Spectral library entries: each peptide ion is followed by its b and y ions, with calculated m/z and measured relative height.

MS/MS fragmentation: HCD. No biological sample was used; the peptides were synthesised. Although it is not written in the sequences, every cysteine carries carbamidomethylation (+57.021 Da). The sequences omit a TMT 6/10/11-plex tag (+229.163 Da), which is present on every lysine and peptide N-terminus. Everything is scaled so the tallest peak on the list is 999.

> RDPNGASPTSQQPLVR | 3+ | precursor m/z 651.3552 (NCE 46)
175.119 | 999 (y1); 193.639 | 260 (b1(2+)); 194.139 | 40 (y3(2+)); 242.666 | 30 (y4(2+)); 251.153 | 589 (b2(2+))
274.187 | 170 (y2); 299.679 | 30 (b3(2+)); 356.701 | 250 (b4(2+)); 385.211 | 569 (b5(2+)); 386.271 | 250 (b1)
387.271 | 160 (y3); 420.730 | 250 (b6(2+)); 464.246 | 440 (b7(2+)); 484.324 | 619 (y4); 501.298 | 519 (b2)
512.772 | 70 (b8(2+)); 563.296 | 190 (b9(2+)); 606.812 | 130 (b10(2+)); 612.383 | 230 (y5); 670.841 | 110 (b11(2+))
712.394 | 80 (b4); 734.871 | 60 (b12(2+)); 740.441 | 200 (y6); 769.415 | 230 (b5); 827.473 | 569 (y7)
840.453 | 120 (b6); 927.485 | 130 (b7); 928.521 | 470 (y8); 1025.574 | 460 (y9); 1112.606 | 140 (y10)
1183.643 | 40 (y11); 1212.617 | 20 (b10); 1240.664 | 50 (y12); 1340.676 | 20 (b11); 1451.760 | 70 (y14)

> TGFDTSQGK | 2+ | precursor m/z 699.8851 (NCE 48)
331.218 | 579 (b1); 376.276 | 450 (y1); 388.239 | 490 (b2); 433.297 | 599 (y2); 535.308 | 320 (b3)
561.356 | 130 (y3); 648.388 | 160 (y4); 650.335 | 999 (b4); 749.435 | 200 (y5); 751.382 | 180 (b5)
838.414 | 90 (b6)

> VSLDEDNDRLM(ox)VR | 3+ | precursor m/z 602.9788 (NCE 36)
175.119 | 460 (y1); 274.187 | 160 (y2); 329.239 | 230 (b1); 345.708 | 230 (y5(2+)); 416.271 | 260 (b2)
421.223 | 60 (y3); 460.243 | 360 (y7(2+)); 517.756 | 120 (y8(2+)); 529.355 | 260 (b3); 534.307 | 100 (y4)
582.277 | 400 (y9(2+)); 637.315 | 260 (b9(2+)); 644.382 | 999 (b4); 693.857 | 90 (b10(2+)); 696.333 | 20 (y11(2+))
739.849 | 110 (y12(2+)); 767.374 | 130 (b11(2+)); 773.424 | 260 (b5); 816.909 | 40 (b12(2+)); 888.451 | 529 (b6)
1002.494 | 30 (b7); 1117.521 | 200 (b8)

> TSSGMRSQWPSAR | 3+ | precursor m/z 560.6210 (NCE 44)
175.119 | 999 (y1); 215.624 | 30 (y4(2+)); 246.156 | 110 (y2); 331.218 | 220 (b1); 333.188 | 110 (y3)
418.250 | 180 (b2); 425.226 | 90 (b6(2+)); 430.241 | 639 (y4); 468.742 | 80 (b7(2+)); 505.282 | 250 (b3)
532.771 | 190 (b8(2+)); 562.303 | 619 (b4); 616.320 | 190 (y5); 625.811 | 30 (b9(2+)); 693.344 | 160 (b5)
744.379 | 70 (y6); 753.372 | 40 (b12(2+)); 831.411 | 170 (y7); 936.477 | 50 (b7)

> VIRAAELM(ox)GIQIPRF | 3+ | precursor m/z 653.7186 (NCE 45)
166.086 | 45 (y1); 299.716 | 522 (b3(2+)); 322.187 | 91 (y2); 329.239 | 613 (b1); 335.234 | 45 (b4(2+))
370.753 | 193 (b5(2+)); 419.240 | 726 (y3); 435.274 | 999 (b6(2+)); 442.323 | 409 (b2); 491.816 | 352 (b7(2+))
532.324 | 307 (y4); 565.334 | 114 (b8(2+)); 593.844 | 284 (b9(2+)); 650.386 | 91 (b10(2+)); 660.383 | 386 (y5)
714.416 | 68 (b11(2+)); 773.467 | 148 (y6); 830.488 | 556 (y7); 982.625 | 68 (b7)

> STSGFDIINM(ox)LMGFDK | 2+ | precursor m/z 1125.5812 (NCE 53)
317.202 | 370 (b1); 376.276 | 290 (y1); 418.250 | 170 (b2); 491.303 | 50 (y2); 505.282 | 190 (b3)
562.303 | 220 (b4); 638.371 | 30 (y3); 695.393 | 40 (y4); 709.372 | 120 (b5); 824.399 | 999 (b6)
937.483 | 80 (b7); 1050.567 | 30 (b8); 1164.610 | 20 (b9)